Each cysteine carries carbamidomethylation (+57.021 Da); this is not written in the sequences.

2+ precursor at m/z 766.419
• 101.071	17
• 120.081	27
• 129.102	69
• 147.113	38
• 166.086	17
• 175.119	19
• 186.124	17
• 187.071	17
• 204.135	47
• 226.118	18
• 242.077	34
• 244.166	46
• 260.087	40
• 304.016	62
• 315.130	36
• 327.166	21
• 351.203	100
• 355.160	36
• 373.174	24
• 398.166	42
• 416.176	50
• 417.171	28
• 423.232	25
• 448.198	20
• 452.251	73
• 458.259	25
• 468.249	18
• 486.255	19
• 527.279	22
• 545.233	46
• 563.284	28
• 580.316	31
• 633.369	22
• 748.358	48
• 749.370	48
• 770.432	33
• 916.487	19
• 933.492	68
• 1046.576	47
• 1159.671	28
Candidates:
  N[Deamidated]GSILIYHFNKPK (98%)
Mods: deamidation on N1
Formula: C72H110N18O19
Matched intensity: 42%
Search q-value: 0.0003
Source protein: Polysaccharide deacetylase (HCBAA847_0494, A0AAI8MM25)
Location: 230-242
Organism: Helicobacter cinaedi
Residues the ladder does not order: N1-S3, F9-K11
Fragment ions:
120.081	Imm-F
129.102	y1-H2O
147.113	y1
242.077	b3-H2O
244.166	y2
260.087	b3
355.160	b4-H2O
373.174	b4
448.198	YHF internal
458.259	a5
468.249	b5-H2O
486.255	b5
633.369	y5
770.432	y6
933.492	y7
1046.576	y8
1159.671	y9

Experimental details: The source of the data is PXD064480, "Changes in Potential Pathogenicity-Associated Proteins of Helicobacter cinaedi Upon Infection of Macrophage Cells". The material is from Helicobacter cinaedi CCUG 18818 = ATCC BAA-847. Proteolysis was carried out with trypsin. MS/MS acquired on Q Exactive HF.